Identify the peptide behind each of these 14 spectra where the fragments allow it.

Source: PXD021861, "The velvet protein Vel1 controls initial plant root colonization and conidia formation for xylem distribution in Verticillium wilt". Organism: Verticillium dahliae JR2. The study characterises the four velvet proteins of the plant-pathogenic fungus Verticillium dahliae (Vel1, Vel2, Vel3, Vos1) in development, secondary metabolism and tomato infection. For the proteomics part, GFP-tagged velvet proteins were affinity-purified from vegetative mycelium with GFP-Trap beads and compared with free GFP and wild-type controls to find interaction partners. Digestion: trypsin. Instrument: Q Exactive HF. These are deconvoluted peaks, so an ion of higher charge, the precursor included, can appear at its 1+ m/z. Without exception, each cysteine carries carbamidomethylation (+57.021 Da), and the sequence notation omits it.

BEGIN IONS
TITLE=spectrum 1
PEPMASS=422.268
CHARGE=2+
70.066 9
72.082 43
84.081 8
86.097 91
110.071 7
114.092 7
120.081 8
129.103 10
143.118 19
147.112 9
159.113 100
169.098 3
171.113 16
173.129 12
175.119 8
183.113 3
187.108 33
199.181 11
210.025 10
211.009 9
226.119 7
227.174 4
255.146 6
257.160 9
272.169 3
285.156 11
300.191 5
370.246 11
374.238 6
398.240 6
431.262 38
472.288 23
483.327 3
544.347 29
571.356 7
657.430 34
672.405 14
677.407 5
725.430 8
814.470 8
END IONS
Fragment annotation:
y1: 147.112
y4: 374.238
y5: 431.262
y6: 544.347
y7: 657.430
b2: 187.108
b3: 300.191
y1-H2O: 129.103
b2-H2O: 169.098
a2: 159.113
int. LG-CO: 143.118
int. LG: 171.113
int. IL-CO: 199.181
int. IL: 227.174
int. LGGG: 285.156
immonium V: 72.082
immonium K-NH3: 84.081
immonium L/I: 86.097
Candidate sequences: {"SVILGGGIK": "very high"}

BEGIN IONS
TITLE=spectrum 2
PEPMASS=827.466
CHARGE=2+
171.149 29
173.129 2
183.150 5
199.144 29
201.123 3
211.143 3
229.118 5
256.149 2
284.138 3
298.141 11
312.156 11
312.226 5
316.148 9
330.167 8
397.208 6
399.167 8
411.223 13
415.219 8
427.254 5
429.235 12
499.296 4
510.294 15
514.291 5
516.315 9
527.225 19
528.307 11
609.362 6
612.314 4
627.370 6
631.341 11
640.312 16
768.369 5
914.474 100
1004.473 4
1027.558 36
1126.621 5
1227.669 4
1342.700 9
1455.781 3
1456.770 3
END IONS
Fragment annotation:
y4: 516.315
y5: 631.341
y7: 914.474
y8: 1027.558
y9: 1126.621
y10: 1227.669
y11: 1342.700
y12: 1455.781
b2: 199.144
b3: 312.226
b4: 427.254
b5: 528.307
b6: 627.370
b5-H2O: 510.294
b6-H2O: 609.362
a2: 171.149
int. TV-CO: 173.129
int. LP-CO: 183.150
int. TV: 201.123
int. LP: 211.143
int. ID: 229.118
int. PW: 284.138
int. DTV-H2O: 298.141
int. IDT-H2O: 312.156
int. DTV: 316.148
int. IDT: 330.167
int. PWD: 399.167
int. VIDT: 429.235
int. PWDQ: 527.225
int. PWDQI: 640.312
int. PWDQIQ: 768.369
Candidate sequences: {"VVIDTVLPWDQIQK": "very high"}

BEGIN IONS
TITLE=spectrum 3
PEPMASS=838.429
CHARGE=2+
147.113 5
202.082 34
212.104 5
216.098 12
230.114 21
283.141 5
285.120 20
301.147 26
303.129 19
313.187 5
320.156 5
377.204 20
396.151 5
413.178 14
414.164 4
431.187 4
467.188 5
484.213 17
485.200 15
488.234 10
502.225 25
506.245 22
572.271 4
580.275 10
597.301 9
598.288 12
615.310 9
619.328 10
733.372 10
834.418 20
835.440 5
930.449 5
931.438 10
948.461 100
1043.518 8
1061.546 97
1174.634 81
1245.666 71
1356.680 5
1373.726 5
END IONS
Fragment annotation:
y1: 147.113
y3: 377.204
y4: 506.245
y5: 619.328
y6: 733.372
y7: 834.418
y8: 948.461
y9: 1061.546
y10: 1174.634
y11: 1245.666
y12: 1373.726
b2: 202.082
b3: 303.129
b4: 431.187
b5: 502.225
b6: 615.310
y4-H2O: 488.234
y8-H2O: 930.449
y8-NH3: 931.438
b3-H2O: 285.120
b4-H2O: 413.178
b4-NH3: 414.164
b5-H2O: 484.213
b5-NH3: 485.200
b6-H2O: 597.301
b6-NH3: 598.288
int. TQ-H2O: 212.104
int. NT: 216.098
int. TQ: 230.114
int. QAL: 313.187
Candidate sequences: {"SNTQALINTNIETEK": "very high"}

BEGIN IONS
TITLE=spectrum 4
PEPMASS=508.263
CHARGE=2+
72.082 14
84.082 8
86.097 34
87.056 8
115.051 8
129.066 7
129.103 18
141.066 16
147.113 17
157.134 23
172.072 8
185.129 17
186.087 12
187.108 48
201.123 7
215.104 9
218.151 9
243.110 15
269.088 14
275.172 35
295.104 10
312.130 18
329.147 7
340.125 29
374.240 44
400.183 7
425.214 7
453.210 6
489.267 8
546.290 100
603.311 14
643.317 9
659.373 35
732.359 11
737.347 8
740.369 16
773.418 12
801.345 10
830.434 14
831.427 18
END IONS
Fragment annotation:
y1: 147.113
y2: 218.151
y3: 275.172
y4: 374.240
y5: 489.267
y6: 546.290
y7: 659.373
y8: 773.418
y9: 830.434
b2: 115.051
b3: 186.087
b4: 243.110
y1-H2O: 129.103
y2-NH3: 201.123
b5-NH3: 340.125
b6-NH3: 453.210
a2: 87.056
int. GA: 129.066
int. GN: 172.072
int. DV-CO: 187.108
int. DV: 215.104
int. GDVG: 329.147
int. NIGD: 400.183
immonium V: 72.082
immonium K-NH3: 84.082
immonium L/I: 86.097
Candidate sequences: {"GGAGNIGDVGAK": "very high"}

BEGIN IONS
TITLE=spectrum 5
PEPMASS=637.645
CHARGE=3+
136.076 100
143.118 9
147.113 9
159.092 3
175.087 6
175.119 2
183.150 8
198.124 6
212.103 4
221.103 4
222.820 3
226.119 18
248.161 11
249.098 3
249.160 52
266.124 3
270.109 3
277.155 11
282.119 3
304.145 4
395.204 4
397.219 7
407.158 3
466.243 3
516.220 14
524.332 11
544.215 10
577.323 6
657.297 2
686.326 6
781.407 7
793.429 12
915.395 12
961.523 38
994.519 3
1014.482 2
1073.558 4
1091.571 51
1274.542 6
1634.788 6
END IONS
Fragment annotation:
y1: 147.113
y2: 248.161
y5: 577.323
y7: 781.407
y9: 994.519
y10: 1091.571
y14: 1634.788
b2: 277.155
y10-H2O: 1073.558
a2: 249.160
int. PN: 212.103
int. QH: 266.124
int. YDQ: 407.158
int. YDQH: 544.215
immonium Y: 136.076
Candidate sequences: {"YLYDQHPNVGFTDLTK": "high"}

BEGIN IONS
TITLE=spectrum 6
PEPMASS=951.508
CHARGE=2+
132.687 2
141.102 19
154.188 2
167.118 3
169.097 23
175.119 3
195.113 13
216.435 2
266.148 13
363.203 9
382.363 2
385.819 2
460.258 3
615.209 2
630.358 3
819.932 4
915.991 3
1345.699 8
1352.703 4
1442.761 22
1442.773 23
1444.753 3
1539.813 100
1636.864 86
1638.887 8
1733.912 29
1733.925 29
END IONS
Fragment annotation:
y1: 175.119
y6: 630.358
y12: 1345.699
y13: 1442.761
y14: 1539.813
y15: 1636.864
y16: 1733.925
y17++: 915.991
b2: 169.097
b3: 266.148
b4: 363.203
b5: 460.258
b14: 1442.773
a2: 141.102
int. PP-CO: 167.118
int. PP: 195.113
Candidate sequences: {"APPPPPPTQFLEAVSPTR": "very high"}

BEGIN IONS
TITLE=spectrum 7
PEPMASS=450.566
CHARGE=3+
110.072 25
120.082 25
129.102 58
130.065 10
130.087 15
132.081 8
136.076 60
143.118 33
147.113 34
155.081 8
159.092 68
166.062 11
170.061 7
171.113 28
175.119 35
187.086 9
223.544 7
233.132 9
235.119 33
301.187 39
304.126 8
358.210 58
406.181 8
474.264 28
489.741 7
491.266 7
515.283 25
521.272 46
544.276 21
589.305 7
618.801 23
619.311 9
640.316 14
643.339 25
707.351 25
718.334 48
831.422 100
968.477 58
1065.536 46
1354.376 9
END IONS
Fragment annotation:
y1: 175.119
y4: 474.264
y5: 589.305
y6: 718.334
y7: 831.422
y8: 968.477
y9: 1065.536
y11++: 618.801
b2: 171.113
a2: 143.118
int. GNPH: 406.181
immonium H: 110.072
Candidate sequences: {"IGNPHLEDAVER": "very high"}
Likely interfering peptide: TKGDAAVWYGPGK (3+), giving y1 147.113, y3 301.187, y4 358.210, y5 521.272, b6 544.276, b7 643.339, y6 707.351

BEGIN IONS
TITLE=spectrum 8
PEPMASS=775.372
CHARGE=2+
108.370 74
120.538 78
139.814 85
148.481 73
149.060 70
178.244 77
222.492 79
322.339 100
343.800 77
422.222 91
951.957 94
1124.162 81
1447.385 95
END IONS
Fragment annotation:
y4: 422.222
Candidate sequences: {"EETPRDDSVVTSSK": "low"}

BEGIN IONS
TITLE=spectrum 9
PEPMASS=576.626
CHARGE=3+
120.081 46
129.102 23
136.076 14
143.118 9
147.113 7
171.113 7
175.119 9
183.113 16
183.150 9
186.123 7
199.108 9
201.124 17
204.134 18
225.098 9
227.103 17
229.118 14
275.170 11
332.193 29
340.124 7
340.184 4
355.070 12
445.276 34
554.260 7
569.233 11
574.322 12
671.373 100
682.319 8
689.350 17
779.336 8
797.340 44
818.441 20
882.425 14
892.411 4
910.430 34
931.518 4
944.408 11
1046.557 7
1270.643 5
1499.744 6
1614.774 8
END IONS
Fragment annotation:
y1: 147.113
y2: 204.134
y3: 275.170
y4: 332.193
y5: 445.276
y6: 574.322
y7: 671.373
y8: 818.441
y9: 931.518
y10: 1046.557
y12: 1270.643
y14: 1499.744
y15: 1614.774
b2: 229.118
b6: 682.319
b7: 797.340
b8: 910.430
y1-H2O: 129.102
y2-H2O: 186.123
b7-H2O: 779.336
b8-H2O: 892.411
a2: 201.124
int. LG-CO: 143.118
int. LG: 171.113
int. PE-CO: 199.108
int. SH: 225.098
int. PE: 227.103
int. SHD: 340.124
int. PEL: 340.184
immonium F: 120.081
Candidate sequences: {"LDTQSHDLFPELGAGK": "very high"}

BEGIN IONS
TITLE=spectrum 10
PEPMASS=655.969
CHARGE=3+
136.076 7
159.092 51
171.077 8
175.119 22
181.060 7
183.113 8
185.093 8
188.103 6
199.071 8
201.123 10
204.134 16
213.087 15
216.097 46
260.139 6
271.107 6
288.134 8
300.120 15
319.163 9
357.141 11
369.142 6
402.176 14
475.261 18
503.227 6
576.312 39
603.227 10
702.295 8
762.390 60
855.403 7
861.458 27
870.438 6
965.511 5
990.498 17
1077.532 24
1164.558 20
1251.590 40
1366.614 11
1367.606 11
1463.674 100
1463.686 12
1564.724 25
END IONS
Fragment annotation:
y1: 175.119
y4: 475.261
y5: 576.312
y6: 762.390
y7: 861.458
y8: 990.498
y9: 1077.532
y10: 1164.558
y11: 1251.590
y12: 1366.614
y13: 1463.674
y14: 1564.724
b2: 216.097
b3: 402.176
b4: 503.227
b2-NH3: 199.071
a2: 188.103
int. PD-CO: 185.093
int. PD: 213.087
int. WT-CO: 260.139
int. WT: 288.134
int. PDS: 300.120
int. PDSSSE: 603.227
immonium W: 159.092
y12 13C: 1367.606
Candidate sequences: {"TNWTPDSSSEVWTGKDR": "very high"}

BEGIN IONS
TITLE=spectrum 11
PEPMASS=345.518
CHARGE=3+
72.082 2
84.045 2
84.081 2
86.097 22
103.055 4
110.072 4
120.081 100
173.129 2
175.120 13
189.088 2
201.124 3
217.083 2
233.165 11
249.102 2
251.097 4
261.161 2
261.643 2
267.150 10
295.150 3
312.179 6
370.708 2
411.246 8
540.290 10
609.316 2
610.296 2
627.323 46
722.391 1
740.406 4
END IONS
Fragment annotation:
y1: 175.120
y2: 312.179
y3: 411.246
y4: 540.290
y5: 627.323
y6: 740.406
y6++: 370.708
y4-H2O++: 261.643
y5-H2O: 609.316
y5-NH3: 610.296
y6-H2O: 722.391
a2: 267.150
int. LS-CO: 173.129
int. SE-CO: 189.088
int. LS: 201.124
int. SE: 217.083
int. FL-CO: 233.165
int. FL: 261.161
immonium V: 72.082
immonium E-H2O: 84.045
immonium L/I: 86.097
immonium H: 110.072
immonium F: 120.081
Candidate sequences: {"FFLSEVHR": "very high"}

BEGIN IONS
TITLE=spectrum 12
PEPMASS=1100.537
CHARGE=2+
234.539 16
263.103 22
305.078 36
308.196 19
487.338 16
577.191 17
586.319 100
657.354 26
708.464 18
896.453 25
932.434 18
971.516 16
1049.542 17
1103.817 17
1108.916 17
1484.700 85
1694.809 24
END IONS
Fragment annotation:
y5: 586.319
y6: 657.354
b2: 263.103
int. PPL: 308.196
Candidate sequences: {"FDFPPLPDWDAEIAPLNDK": "low"}

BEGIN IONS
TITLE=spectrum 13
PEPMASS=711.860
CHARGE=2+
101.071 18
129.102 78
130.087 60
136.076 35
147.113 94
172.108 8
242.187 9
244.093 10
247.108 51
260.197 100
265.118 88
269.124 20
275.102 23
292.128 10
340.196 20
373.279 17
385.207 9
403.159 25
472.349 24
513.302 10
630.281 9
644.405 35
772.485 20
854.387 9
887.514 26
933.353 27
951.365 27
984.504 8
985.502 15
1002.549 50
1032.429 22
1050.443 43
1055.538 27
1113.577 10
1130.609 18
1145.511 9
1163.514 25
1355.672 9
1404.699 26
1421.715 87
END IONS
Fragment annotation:
y1: 147.113
y2: 260.197
y3: 373.279
y4: 472.349
y6: 644.405
y7: 772.485
y8: 887.514
y9: 1002.549
y10: 1130.609
b8: 951.365
b9: 1050.443
b10: 1163.514
y1-H2O: 129.102
y1-NH3: 130.087
y2-H2O: 242.187
y9-NH3: 985.502
y10-NH3: 1113.577
b2-H2O: 275.102
b3-H2O: 403.159
b8-H2O: 933.353
b9-H2O: 1032.429
b10-H2O: 1145.511
b11-NH3++: 630.281
a2: 265.118
int. QD: 244.093
int. YQ: 292.128
int. GDVI: 385.207
immonium Q: 101.071
immonium Y: 136.076
Candidate sequences: {"EYQDDKGDVILK": "very high"}

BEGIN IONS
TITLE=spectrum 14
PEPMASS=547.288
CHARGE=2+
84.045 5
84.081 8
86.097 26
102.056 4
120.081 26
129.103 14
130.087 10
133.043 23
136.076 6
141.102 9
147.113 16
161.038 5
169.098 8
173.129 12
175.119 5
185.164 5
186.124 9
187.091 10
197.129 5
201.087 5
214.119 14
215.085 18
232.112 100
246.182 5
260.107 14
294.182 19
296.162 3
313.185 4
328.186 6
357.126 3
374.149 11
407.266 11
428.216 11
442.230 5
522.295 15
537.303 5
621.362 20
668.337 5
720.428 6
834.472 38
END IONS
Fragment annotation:
y1: 147.113
y2: 294.182
y3: 407.266
y4: 522.295
y5: 621.362
y6: 720.428
y7: 834.472
b2: 260.107
b3: 374.149
y1-H2O: 129.103
y1-NH3: 130.087
b3-NH3: 357.126
a1: 133.043
a2: 232.112
int. VN-CO: 186.124
int. VN: 214.119
int. VNV: 313.185
int. VDL: 328.186
int. NVVD: 428.216
immonium K-NH3: 84.081
immonium L/I: 86.097
immonium F: 120.081
Candidate sequences: {"CVNVVDLFK": "very high"}